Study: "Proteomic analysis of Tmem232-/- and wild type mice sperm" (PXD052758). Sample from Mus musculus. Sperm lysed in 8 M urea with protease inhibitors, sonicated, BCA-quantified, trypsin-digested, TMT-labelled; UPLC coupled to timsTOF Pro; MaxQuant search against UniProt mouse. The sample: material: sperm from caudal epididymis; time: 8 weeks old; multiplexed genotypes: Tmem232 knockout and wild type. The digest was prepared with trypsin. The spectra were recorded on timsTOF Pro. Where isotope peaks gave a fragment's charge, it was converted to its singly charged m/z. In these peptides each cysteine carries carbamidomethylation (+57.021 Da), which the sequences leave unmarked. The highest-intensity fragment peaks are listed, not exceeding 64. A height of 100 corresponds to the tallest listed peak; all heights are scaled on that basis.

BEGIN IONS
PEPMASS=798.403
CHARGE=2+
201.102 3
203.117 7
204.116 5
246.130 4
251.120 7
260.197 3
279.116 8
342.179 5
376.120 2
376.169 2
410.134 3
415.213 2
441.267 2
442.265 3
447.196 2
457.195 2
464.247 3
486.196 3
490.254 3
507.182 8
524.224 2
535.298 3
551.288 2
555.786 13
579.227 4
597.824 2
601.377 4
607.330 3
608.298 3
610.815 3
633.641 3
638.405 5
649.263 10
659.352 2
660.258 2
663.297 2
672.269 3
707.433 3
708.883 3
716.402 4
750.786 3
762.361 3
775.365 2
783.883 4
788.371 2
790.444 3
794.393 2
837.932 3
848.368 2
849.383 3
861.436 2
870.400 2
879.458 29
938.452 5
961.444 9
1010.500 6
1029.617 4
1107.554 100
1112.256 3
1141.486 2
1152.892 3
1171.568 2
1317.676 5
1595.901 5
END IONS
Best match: FMPIPMYDAAQALK
Probability: 99%
Competing matches: none close
Modifications: none | Chemical formula: C74H114N16O19S2 | Calculated mass: 1594.7888 Da | Explained intensity: 53% | Bond coverage: 7 of 13 | Measured neutral mass: 1594.791 Da
Ions assigned:
1107.554: y10
879.458: y8
649.263: int. PMYDAA
279.116: b2
251.120: a2
1010.500: y9
1317.676: y12
342.179: int. AAQA
716.402: y7
260.197: y2
442.265: y4-NH3
610.815: y11^2
659.352: y12^2
376.169: b3